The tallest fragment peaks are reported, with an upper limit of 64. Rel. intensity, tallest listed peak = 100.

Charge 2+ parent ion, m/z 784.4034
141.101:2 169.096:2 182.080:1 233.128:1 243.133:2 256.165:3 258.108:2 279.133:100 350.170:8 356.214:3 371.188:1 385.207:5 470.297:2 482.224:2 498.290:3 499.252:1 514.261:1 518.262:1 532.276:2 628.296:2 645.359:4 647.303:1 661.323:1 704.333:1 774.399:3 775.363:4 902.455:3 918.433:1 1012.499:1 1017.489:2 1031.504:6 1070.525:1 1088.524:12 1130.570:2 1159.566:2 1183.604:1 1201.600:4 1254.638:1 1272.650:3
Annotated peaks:
- y11+, 1254.638
- b2+ +EL, 243.133
- b4+ +AG, 371.188
- b9+, 902.455
- b10+ +E, 1031.504
- b11-CH4SO+, 1130.570
Candidates, best first:
1) ELAGLLSAM(ox)EYVQK, probability 45%
2) none of these, probability 55%

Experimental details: The sample derives from Homo sapiens. Conditions of this sample: strain: HCT116; material: cells; treatment: doxorubicin and biotin; dose: doxorubicin 1 µM; biotin 50 µM; time: 24 h; medium: McCoy's 5A with dialyzed FBS; extract: streptavidin enrichment of biotinylated proteins. Proteolysis was carried out with trypsin. What were the spectra measured on? Q Exactive. Charge deconvolution was applied to those fragments whose charge was readable.